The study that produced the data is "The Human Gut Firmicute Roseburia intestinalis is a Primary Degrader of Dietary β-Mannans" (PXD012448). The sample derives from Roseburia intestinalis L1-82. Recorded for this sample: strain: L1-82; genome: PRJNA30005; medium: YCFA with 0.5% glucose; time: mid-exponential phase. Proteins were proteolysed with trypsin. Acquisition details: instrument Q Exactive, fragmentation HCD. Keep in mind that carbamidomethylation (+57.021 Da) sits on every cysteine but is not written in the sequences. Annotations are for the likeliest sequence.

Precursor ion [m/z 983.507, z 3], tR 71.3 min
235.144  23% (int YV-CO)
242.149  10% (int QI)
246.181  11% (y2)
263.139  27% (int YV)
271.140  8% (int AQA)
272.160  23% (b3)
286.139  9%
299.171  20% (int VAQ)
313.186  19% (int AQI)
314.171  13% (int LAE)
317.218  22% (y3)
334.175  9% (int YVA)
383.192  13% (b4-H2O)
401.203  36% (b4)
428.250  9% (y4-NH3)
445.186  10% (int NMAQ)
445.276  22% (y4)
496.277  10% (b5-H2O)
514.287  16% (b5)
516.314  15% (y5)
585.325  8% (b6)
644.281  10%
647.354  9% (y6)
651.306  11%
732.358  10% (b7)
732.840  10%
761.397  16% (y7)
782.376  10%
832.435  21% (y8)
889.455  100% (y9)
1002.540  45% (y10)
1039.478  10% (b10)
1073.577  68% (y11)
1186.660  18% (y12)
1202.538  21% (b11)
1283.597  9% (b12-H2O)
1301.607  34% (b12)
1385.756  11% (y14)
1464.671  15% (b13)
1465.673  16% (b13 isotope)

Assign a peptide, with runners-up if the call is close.
1) SLAEIAM(ox)SYGYVYVAQIALGANMAQAVK - 0.99

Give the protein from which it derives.
Pyruvate:ferredoxin oxidoreductase (nifJ, C7GD83), residues 1034 to 1061.

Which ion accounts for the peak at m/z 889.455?
The peak at m/z 889.455 is the ion y9, which here means the last 9 residues (GANMAQAVK), charge 1+.

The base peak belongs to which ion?
m/z 889.455 corresponds to y9, i.e. the last 9 residues (GANMAQAVK), charge 1+.